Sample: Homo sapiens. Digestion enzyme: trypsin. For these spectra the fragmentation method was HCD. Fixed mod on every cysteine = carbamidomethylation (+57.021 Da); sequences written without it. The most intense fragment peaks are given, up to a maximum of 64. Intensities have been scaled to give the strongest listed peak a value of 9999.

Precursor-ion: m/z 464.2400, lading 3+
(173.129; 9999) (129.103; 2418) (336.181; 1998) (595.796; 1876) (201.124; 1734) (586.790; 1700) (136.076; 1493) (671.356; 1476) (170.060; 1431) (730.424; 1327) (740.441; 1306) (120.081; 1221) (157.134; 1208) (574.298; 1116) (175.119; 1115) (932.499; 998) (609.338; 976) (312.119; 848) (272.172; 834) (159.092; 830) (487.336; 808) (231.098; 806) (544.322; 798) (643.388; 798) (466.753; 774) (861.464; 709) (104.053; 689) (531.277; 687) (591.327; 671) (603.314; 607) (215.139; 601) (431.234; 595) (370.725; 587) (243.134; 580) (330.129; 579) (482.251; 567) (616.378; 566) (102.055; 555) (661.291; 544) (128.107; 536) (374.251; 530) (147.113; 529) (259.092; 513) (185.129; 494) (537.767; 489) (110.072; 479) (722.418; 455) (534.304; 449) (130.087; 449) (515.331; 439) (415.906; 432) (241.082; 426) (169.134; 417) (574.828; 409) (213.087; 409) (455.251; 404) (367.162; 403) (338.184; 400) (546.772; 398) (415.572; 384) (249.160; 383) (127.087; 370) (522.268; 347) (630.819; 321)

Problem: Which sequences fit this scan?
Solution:
  SIEEAMNEIRAK: 99%

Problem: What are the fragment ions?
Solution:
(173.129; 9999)[a2] (129.103; 2418)[y1-H2O] (336.181; 1998)[none] (595.796; 1876)[y10++] (201.124; 1734)[b2] (586.790; 1700)[y10-H2O++] (136.076; 1493)[none] (671.356; 1476)[none] (170.060; 1431)[none] (730.424; 1327)[y6] (740.441; 1306)[none] (120.081; 1221)[none] (157.134; 1208)[none] (574.298; 1116)[none] (175.119; 1115)[none] (932.499; 998)[y8] (609.338; 976)[none] (312.119; 848)[int EEA-H2O] (272.172; 834)[none] (159.092; 830)[none] (487.336; 808)[y4] (231.098; 806)[int EE-CO] (544.322; 798)[none] (643.388; 798)[none] (466.753; 774)[y8++] (861.464; 709)[y7] (104.053; 689)[imm M] (531.277; 687)[y9++] (591.327; 671)[none] (603.314; 607)[none] (215.139; 601)[int IE-CO] (431.234; 595)[y7++] (370.725; 587)[none] (243.134; 580)[int IE] (330.129; 579)[int EEA] (482.251; 567)[none] (616.378; 566)[y5] (102.055; 555)[imm E] (661.291; 544)[b6] (128.107; 536)[none] (374.251; 530)[y3] (147.113; 529)[y1] (259.092; 513)[int EE] (185.129; 494)[none] (537.767; 489)[none] (110.072; 479)[none] (722.418; 455)[none] (534.304; 449)[none] (130.087; 449)[y1-NH3] (515.331; 439)[none] (415.906; 432)[none] (241.082; 426)[int EE-H2O] (169.134; 417)[none] (574.828; 409)[none] (213.087; 409)[none] (455.251; 404)[none] (367.162; 403)[none] (338.184; 400)[none] (546.772; 398)[none] (415.572; 384)[none] (249.160; 383)[none] (127.087; 370)[none] (522.268; 347)[y9-H2O++] (630.819; 321)[none]